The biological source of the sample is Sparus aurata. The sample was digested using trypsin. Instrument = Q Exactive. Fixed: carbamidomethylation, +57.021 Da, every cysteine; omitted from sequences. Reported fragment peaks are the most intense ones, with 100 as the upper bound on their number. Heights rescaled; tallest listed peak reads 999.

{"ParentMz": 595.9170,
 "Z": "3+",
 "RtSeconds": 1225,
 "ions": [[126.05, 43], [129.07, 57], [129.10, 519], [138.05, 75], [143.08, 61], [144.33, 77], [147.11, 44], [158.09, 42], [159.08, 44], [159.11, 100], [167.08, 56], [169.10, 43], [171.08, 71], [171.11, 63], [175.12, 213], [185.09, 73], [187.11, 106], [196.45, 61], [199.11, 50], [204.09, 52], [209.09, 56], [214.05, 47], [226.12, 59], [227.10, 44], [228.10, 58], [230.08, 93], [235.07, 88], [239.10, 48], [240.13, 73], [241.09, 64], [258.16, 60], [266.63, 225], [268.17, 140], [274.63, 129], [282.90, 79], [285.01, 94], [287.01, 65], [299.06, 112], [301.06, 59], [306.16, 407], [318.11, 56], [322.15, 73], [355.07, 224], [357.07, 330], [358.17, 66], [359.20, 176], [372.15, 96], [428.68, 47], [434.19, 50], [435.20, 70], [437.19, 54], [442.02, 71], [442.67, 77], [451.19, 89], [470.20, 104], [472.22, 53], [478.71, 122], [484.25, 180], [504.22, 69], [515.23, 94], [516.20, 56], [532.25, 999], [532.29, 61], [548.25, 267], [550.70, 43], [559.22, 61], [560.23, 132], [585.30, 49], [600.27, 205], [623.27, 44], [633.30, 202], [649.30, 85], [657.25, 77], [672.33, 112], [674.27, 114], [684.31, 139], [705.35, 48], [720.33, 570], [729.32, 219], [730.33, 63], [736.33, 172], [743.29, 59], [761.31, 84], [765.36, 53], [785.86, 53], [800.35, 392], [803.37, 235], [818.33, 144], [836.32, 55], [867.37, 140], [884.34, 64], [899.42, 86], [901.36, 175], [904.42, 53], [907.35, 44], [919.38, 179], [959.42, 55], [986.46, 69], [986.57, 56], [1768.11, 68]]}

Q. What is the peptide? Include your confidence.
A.
1. KNDSDNSGTM[+15.9949]STPEMR	99%

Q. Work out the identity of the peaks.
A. 175.12 y1; 306.16 y2; 435.20 y3; 532.25 y4; 266.63 y4^2; 633.30 y5; 720.33 y6; 867.37 y7; 434.19 y7^2; 358.17 b3; 560.23 b5; 674.27 b6; 761.31 b7; 818.33 b8; 919.38 b9; 158.09 y1-NH3; 515.23 y4-NH3; 803.37 y7-CH4SO; 904.42 y8-CH4SO; 504.22 y9-H2O^2; 226.12 b2-NH3; 171.08 b3-NH3^2; 657.25 b6-NH3; 743.29 b7-H2O; 372.15 b7-H2O^2; 901.36 b9-H2O; 451.19 b9-H2O^2

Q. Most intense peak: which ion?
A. The m/z 532.25 peak is y4, meaning the last 4 residues (PEMR), charge 1+.